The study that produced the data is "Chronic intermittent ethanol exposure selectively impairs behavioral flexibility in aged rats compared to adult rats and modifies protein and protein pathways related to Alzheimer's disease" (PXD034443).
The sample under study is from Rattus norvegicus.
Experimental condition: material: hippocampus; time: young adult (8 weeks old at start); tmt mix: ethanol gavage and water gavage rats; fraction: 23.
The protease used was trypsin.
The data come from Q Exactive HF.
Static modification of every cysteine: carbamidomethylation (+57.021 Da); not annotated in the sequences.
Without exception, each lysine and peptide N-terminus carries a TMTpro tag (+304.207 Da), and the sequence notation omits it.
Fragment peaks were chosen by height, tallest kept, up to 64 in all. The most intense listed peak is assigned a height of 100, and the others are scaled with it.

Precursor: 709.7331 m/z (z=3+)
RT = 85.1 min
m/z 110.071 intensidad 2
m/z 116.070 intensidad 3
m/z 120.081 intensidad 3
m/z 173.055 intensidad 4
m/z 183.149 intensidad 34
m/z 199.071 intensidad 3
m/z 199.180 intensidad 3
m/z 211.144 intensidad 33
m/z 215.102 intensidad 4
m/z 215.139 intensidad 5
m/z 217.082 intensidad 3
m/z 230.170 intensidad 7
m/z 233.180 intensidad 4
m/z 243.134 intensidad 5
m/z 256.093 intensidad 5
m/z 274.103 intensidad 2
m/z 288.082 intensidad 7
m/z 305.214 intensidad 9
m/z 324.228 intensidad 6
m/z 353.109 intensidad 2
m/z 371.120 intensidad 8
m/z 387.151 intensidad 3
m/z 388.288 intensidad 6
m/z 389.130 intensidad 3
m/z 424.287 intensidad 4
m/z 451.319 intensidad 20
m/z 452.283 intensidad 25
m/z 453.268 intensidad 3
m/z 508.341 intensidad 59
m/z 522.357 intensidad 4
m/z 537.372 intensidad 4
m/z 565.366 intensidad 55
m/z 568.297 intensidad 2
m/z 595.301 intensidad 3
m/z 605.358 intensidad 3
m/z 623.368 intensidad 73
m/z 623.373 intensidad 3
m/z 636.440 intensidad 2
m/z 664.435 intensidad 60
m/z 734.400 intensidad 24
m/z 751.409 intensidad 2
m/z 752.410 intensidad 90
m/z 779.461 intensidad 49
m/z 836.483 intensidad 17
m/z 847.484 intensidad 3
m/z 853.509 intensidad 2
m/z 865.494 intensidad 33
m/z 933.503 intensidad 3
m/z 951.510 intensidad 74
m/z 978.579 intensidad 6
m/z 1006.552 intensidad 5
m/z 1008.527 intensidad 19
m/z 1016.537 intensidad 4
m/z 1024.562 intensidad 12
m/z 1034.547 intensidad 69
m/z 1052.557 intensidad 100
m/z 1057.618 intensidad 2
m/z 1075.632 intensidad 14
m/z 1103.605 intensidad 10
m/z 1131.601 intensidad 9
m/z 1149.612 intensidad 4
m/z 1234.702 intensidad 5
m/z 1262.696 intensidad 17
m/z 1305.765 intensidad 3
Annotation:
451.319	y1+
508.341	y2+
623.368	y3+
752.410	y4+
865.494	y5+
978.579	y6+
1075.632	y7+
452.283	b1+
565.366	b2+
664.435	b3+
779.461	b4+
836.483	b5+
951.510	b6+
1052.557	b7+
1149.612	b8+
1262.696	b9+
605.358	y3-H2O+
734.400	y4-H2O+
847.484	y5-H2O+
1057.618	y7-H2O+
933.503	b6-H2O+
1034.547	b7-H2O+
1131.601	b8-H2O+
424.287	a1+
537.372	a2+
636.440	a3+
1024.562	a7+
1234.702	a9+
173.055	internal DG
183.149	internal PL-CO
199.071	internal DT-H2O
211.144	internal PL
215.102	internal VD
215.139	internal IE-CO
217.082	internal DT
243.134	internal IE
256.093	internal GDT-H2O
274.103	internal GDT
288.082	internal DGD
324.228	internal PLI
387.151	internal VDGD
389.130	internal DGDT
453.268	internal PLIE
568.297	internal PLIEN[Deamidated]
120.081	imm(F)
305.214	whole tag
Match: FIVDGDTPLIEN[Deamidated]GK (99%)
Modified residues: deamidation on N12
Molecular formula: C84[13C]14H157N17[15N]4O30
Calculated monoisotopic mass: 2126.1756 Da
Mass error: +0.9 ppm
Explained intensity: 92%
Backbone bonds with an ion: 13 of 13
Taxon: Rattus norvegicus